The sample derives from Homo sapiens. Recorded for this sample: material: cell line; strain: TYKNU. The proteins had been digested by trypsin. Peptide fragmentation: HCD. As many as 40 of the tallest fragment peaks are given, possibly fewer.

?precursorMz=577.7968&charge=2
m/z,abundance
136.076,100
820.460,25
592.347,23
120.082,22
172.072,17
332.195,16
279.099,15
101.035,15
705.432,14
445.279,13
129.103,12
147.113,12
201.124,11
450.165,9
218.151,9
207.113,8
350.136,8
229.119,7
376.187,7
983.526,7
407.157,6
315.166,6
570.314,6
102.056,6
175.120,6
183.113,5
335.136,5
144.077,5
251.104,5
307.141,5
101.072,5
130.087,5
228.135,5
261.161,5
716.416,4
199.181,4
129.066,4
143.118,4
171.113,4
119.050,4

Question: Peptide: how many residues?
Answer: Length: 10 residues.

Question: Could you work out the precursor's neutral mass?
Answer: Taking the proton mass 1.00728 off the m/z and then multiplying by 2 gives 1153.579 Da.

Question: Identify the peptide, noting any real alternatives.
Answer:
1) [+43.0058]-GAYDIFLNAK: 99%

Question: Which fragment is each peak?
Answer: Y immonium = 136.076; y7 = 820.460; y5 = 592.347; F immonium = 120.082; b2 = 172.072; y3 = 332.195; internal YD = 279.099; b1 = 101.035; y6 = 705.432; y4 = 445.279; y1-H2O = 129.103; y1 = 147.113; y2-NH3 = 201.124; b4 = 450.165; y2 = 218.151; internal AYD = 350.136; internal DI = 229.119; internal DIF = 376.187; y8 = 983.526; y3-NH3 = 315.166; b3 = 335.136; a2 = 144.077; internal YD-CO = 251.104; a3 = 307.141; y1-NH3 = 130.087; internal LN = 228.135; internal IF = 261.161

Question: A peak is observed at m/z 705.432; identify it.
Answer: The ion observed at m/z 705.432 is y6. It represents the last 6 residues (IFLNAK), charge 1+.

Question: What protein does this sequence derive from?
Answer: Leucine-rich PPR motif-containing protein, mitochondrial (LRPPRC, P42704), residues 1050 to 1059.

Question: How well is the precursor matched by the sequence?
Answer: Compared with the calculated m/z (577.7957), the error amounts to +2.0 ppm.

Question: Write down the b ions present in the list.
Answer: b1, b2, b3 and b4.